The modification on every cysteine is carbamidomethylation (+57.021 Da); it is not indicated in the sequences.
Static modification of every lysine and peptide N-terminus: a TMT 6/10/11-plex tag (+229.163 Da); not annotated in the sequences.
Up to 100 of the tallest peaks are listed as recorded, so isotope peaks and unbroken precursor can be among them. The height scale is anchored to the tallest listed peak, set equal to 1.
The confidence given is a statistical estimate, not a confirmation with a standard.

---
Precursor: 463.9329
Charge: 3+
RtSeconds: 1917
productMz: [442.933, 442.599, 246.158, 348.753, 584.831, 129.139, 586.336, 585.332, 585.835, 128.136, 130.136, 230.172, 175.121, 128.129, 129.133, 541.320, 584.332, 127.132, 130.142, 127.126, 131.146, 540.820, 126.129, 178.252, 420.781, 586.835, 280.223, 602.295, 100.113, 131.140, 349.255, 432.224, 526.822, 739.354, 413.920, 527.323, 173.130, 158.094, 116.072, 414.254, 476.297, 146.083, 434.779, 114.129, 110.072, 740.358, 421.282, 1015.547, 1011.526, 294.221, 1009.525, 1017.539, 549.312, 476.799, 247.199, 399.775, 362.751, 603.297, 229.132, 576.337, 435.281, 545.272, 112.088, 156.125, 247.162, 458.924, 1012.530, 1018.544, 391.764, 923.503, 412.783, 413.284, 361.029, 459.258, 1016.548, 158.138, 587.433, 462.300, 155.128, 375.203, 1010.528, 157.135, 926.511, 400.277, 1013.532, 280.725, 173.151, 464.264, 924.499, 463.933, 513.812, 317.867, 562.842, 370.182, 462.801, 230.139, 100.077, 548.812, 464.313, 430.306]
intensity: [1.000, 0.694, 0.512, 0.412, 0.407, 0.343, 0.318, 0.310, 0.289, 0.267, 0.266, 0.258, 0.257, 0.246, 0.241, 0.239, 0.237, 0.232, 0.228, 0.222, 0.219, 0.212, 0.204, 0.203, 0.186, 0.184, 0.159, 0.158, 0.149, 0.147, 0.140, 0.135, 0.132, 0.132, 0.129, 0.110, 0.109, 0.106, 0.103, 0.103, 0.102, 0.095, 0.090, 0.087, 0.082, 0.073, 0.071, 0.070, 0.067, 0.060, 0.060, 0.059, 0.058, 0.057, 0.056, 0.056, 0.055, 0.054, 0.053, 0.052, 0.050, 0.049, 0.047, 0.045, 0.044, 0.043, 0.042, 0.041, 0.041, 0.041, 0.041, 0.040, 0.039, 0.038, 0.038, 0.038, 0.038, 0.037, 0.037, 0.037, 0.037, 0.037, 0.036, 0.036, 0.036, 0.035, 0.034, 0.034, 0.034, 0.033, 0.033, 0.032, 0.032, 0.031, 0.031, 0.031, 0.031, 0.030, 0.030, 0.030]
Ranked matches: {"KHGSM(ox)EAR": "strong"}
Chemical formula: C52[13C]8H102N16[15N]2O17S
Calculated monoisotopic mass: 1388.7600 Da
Precursor mass error: +12.1 ppm
Backbone bonds with an ion: 6 of 7
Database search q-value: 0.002
From protein: Metal dependent phosphohydrolase (Dhaf_1260, B8G1A2)
Labelled peaks: 110.072 imm H, 112.088 imm R-NH3, 126.129 reporter ion, 127.126 reporter ion, 127.132 reporter ion, 128.129 reporter ion, 128.136 reporter ion, 129.133 reporter ion, 129.139 reporter ion, 130.136 reporter ion, 130.142 reporter ion, 131.140 reporter ion, 131.146 reporter ion, 158.094 y1-NH3, 175.121 y1, 229.132 y2-NH3, 230.172 tag ion, 246.158 y2, 247.162 y2 13C, 294.221 b1++, 362.751 b2++, 375.203 y3, 434.779 b4++, 435.281 b4++ 13C, 442.599 p-CH4SO+++, 442.933 p-CH4SO+++ 13C, 463.933 p+++, 464.264 p+++ 13C, 545.272 y5-CH4SO, 587.433 b1, 602.295 y6-CH4SO, 603.297 y6-CH4SO 13C, 739.354 y7-CH4SO, 740.358 y7-CH4SO 13C

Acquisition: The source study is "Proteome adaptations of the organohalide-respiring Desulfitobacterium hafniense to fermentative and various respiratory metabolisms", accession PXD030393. Organism of origin: Desulfitobacterium hafniense DCB-2. Sample details: strain: DCB-2; material: cells; extract: OFF-Gel peptide fraction; fraction: 12. Proteolysis: trypsin. The measurements used Orbitrap Fusion Lumos as the mass spectrometer and HCD for fragmentation.